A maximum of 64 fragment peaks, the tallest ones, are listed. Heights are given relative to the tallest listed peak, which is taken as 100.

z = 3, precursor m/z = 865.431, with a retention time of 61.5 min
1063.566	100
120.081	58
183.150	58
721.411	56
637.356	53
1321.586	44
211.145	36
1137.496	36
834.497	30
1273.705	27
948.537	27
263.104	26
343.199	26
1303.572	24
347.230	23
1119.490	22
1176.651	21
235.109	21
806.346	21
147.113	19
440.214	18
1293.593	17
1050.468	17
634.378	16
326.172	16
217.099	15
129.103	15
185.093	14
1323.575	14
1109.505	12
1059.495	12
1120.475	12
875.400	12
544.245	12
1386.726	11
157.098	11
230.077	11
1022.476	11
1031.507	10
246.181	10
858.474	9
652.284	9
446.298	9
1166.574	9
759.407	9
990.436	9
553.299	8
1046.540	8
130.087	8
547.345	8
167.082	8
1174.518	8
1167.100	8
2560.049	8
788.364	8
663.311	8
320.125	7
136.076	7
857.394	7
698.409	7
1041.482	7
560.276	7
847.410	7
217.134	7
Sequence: FDGSENRPFSPSPLN[Deamidated]NISSTVTVK
Estimated confidence: high
Other contenders: nothing close
Modified residues: deamidation on N15 | Elemental formula: C113H176N30O40 | Theoretical neutral mass: 2593.2660 Da | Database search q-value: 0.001 | Protein: Telomere-associated protein RIF1 (RIF1, Q5UIP0) | Location: 1227-1250 | Order taken from the database: F1-D2, S4-R7, P8-F9, P11-S12
Interpreted peaks:
120.081,imm F
129.103,y1-H2O
130.087,y1-NH3
147.113,y1
157.098,internal SP-CO
167.082,internal SP-H2O
183.150,internal PL-CO
185.093,internal SP
211.145,internal PL
230.077,internal N[Deamidated]N
235.109,a2
246.181,y2
263.104,b2
320.125,b3
326.172,internal PLN[Deamidated]
347.230,y3
440.214,internal PLN[Deamidated]N
446.298,y4
547.345,y5
553.299,internal PLN[Deamidated]NI
634.378,y6
637.356,y12 2+
652.284,b12-H2O 2+
721.411,y7
806.346,b7
834.497,y8
948.537,y9
1022.476,a9
1046.540,y10-NH3
1050.468,b9
1063.566,y10
1109.505,a10
1119.490,b10-H2O
1120.475,b10-NH3
1137.496,b10
1176.651,y11
1273.705,y12
1293.593,a12
1303.572,b12-H2O
1321.586,b12

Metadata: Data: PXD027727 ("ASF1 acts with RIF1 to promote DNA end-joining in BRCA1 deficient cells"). Derived from Homo sapiens. Protein digestion was performed with trypsin. Acquisition: HCD on Q Exactive HF.